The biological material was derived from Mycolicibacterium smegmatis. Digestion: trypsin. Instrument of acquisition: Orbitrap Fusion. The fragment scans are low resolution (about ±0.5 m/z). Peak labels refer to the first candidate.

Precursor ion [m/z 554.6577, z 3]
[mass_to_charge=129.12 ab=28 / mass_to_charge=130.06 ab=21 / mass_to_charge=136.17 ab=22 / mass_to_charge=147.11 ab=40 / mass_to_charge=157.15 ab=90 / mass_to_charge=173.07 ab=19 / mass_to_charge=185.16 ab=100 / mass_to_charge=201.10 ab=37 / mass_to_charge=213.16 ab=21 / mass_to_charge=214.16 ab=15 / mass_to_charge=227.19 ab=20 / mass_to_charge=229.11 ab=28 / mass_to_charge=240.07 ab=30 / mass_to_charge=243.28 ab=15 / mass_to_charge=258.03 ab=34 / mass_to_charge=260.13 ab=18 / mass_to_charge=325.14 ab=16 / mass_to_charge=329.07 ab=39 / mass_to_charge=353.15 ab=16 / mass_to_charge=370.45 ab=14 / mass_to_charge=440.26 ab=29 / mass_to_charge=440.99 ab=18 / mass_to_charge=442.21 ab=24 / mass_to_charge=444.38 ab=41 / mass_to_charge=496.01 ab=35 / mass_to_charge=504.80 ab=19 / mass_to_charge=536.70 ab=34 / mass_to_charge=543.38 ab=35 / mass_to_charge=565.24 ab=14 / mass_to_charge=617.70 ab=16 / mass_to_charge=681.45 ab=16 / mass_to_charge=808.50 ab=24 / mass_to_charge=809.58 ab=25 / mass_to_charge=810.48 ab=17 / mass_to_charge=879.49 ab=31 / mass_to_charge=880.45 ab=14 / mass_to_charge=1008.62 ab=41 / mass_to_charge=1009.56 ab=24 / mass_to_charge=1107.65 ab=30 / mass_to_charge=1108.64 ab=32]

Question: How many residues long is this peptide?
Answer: It has 16 residues.

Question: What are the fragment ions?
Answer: y1-H2O 129.12, y1 147.11, a2 157.15, b2 185.16, y2 260.13, y9²⁺ 440.26, b4 442.21, y4 444.38, y10²⁺ 504.80, y5 543.38, y8 808.50, y9 879.49, y9 isotope 880.45, y10 1008.62, y10 isotope 1009.56, y11 1107.65

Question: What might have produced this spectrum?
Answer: LAEQIVEAGAHVLAIK
Conf.: very high, 99%

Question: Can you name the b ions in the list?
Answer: b2 and b4.

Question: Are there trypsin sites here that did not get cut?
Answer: None were missed.